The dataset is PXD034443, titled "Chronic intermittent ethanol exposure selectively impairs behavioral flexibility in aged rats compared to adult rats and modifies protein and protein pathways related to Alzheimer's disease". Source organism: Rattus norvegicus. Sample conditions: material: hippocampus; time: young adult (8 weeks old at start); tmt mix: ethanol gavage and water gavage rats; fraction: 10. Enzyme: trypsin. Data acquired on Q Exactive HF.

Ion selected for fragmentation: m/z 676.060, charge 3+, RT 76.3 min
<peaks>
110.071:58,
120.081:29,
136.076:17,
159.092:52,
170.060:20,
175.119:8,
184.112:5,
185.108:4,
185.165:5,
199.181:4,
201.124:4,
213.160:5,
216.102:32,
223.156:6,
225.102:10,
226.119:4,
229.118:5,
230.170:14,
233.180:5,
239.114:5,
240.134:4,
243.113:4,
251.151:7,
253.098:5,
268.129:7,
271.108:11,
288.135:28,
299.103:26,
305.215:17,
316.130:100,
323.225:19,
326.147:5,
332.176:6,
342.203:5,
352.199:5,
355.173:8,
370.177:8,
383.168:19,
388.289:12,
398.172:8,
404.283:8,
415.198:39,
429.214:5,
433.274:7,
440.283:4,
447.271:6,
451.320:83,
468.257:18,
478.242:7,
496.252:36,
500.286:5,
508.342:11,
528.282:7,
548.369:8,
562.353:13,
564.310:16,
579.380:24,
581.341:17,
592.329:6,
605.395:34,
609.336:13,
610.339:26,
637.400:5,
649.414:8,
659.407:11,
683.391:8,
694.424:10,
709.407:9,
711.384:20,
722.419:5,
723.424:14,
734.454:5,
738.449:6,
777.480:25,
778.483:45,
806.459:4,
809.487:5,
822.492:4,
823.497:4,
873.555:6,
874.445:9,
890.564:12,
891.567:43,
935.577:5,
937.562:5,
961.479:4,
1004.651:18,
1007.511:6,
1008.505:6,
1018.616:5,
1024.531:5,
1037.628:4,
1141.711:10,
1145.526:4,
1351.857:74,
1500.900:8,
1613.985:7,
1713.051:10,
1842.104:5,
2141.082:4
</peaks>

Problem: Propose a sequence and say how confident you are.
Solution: WEVLIGSTHILTPQK[TMTpro]
P(correct): 0.99
Competing matches: nothing close

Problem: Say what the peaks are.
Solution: 110.071 imm H | 159.092 imm W | 288.135 a2 | 305.215 whole tag | 316.130 b2 | 326.147 int. STH | 342.203 int. EVL | 352.199 int. THI | 383.168 int. GSTH | 415.198 b3 | 451.320 y1 | 500.286 a4 | 528.282 b4 | 562.353 y2-NH3 | 579.380 y2 | 659.407 y3-NH3 | 777.480 y4 | 890.564 y5